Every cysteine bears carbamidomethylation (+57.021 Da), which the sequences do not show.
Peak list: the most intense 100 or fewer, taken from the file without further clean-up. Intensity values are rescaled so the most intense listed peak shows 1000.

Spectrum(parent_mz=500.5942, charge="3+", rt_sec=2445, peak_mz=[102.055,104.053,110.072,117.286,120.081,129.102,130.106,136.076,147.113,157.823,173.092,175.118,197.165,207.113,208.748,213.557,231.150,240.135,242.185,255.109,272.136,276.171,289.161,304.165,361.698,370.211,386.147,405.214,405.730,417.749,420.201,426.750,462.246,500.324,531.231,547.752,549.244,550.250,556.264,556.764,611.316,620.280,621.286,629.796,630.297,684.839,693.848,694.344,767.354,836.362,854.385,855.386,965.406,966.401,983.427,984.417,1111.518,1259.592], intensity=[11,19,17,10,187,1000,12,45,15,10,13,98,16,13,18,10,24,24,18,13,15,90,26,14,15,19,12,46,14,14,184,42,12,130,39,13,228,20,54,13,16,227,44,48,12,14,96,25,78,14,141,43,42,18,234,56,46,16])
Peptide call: IKFKESFAEMNR
Est. probability: 99%
Modifications: none; Formula: C67H106N18O19S; Backbone bonds with an ion: 11 of 11; Protein match: Cytochrome c oxidase subunit 4 isoform 1, mitochondrial (COX4I1, P13073)
Fragment ions:
y1: 175.118
y2: 289.161
y3: 420.201
y4: 549.244
y5: 620.280
y6: 767.354
y7: 854.385
y8: 983.427
y9: 1111.518
y9++: 556.264
y10++: 629.796
y11++: 693.848
b2: 242.185
y2-NH3: 272.136
y4-H2O: 531.231
y7-H2O: 836.362
y8-H2O: 965.406
y9-NH3++: 547.752
y11-H2O++: 684.839
internal KF: 276.171
internal FKE: 405.214
imm E: 102.055
imm M: 104.053
imm F: 120.081
y4 13C: 550.250
y9++ 13C: 556.764
y5 13C: 621.286
y10++ 13C: 630.297
y11++ 13C: 694.344
y7 13C: 855.386
y8-H2O 13C: 966.401

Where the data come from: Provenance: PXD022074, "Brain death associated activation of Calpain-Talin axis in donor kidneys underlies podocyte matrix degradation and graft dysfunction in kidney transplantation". The specimen is from Homo sapiens. Recorded for this sample: run type: fraction series; material: kidney cortex biopsy, pooled; fraction: gel slice 22. Proteolysis: trypsin. The instrument was Q Exactive HF.